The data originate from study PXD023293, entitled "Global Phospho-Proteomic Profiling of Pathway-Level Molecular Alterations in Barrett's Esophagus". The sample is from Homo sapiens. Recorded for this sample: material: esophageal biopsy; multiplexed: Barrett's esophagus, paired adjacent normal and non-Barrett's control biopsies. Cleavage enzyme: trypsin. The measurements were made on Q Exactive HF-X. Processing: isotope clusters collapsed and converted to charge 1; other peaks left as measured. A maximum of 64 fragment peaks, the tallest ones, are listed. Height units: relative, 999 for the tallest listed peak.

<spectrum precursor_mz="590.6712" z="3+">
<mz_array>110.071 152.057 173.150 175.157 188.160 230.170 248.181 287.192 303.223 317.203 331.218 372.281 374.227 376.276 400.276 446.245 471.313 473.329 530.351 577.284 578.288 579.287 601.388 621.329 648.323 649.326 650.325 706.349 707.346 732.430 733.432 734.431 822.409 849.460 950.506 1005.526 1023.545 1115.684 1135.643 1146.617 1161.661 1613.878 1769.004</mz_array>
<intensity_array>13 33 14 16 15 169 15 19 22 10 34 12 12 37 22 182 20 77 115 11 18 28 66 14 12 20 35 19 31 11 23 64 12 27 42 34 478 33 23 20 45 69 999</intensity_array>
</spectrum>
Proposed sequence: [+229.1629]-SNEK[+229.1629]NDFTK[+229.1629] - 0.90
PTMs: a TMT 6/10/11-plex tag on the N-terminus, a TMT 6/10/11-plex tag on K4 and a TMT 6/10/11-plex tag on K9 | Chemical formula: C69[13C]12H131N16[15N]3O24 | Calculated monoisotopic mass: 1768.9928 Da | Error: -0.6 ppm | Neutral mass: 1768.992 Da
Fragment assignments:
m/z 230.170: cleaved tag
m/z 317.203: b1
m/z 376.276: y1
m/z 1146.617: b6